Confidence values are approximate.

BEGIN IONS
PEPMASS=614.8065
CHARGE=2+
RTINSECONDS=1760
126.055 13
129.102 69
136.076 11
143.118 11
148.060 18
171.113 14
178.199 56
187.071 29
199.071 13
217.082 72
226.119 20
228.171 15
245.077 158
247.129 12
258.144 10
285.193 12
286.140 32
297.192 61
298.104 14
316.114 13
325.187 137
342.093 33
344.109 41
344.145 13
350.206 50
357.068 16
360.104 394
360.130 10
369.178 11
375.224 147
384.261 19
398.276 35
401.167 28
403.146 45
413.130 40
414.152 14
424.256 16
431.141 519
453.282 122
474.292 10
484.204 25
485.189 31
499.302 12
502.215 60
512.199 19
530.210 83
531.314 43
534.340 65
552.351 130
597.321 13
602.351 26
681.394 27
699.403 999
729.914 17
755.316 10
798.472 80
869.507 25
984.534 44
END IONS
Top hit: DEDAVPAGVKVE 0.99
Mods: none | Molecular formula: C52H85N13O21 | Calculated mass: 1227.5983 Da | Matched intensity: 86% | Bonds covered: 10 of 11
Annotation: int. AV-CO (143.118), y1 (148.060), int. AV (171.113), int. DA (187.071), a2 (217.082), int. PAG (226.119), int. VK (228.171), b2 (245.077), y2 (247.129), int. GVK (285.193), int. DAV (286.140), int. EDA-H2O (298.104), int. EDA (316.114), int. VPAG (325.187), b3-H2O (342.093), y7++ (350.206), b3 (360.104), y3 (375.224), int. GVKV (384.261), a4 (403.146), b4-H2O (413.130), b4 (431.141), int. PAGVK (453.282), y4 (474.292), a5 (502.215), b5-H2O (512.199), b5 (530.210), y5 (531.314), int. PAGVKV (552.351), y6 (602.351), y7-H2O (681.394), y7 (699.403), b8 (755.316), y8 (798.472), y9 (869.507), y10 (984.534)

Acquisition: Taxon: Physcomitrium patens. Experimental condition: material: gametophore; extract: endogenous peptides. No enzymatic digestion preceded the measurement of these peptides. Fragment spectra were generated by HCD and measured on Q Exactive HF.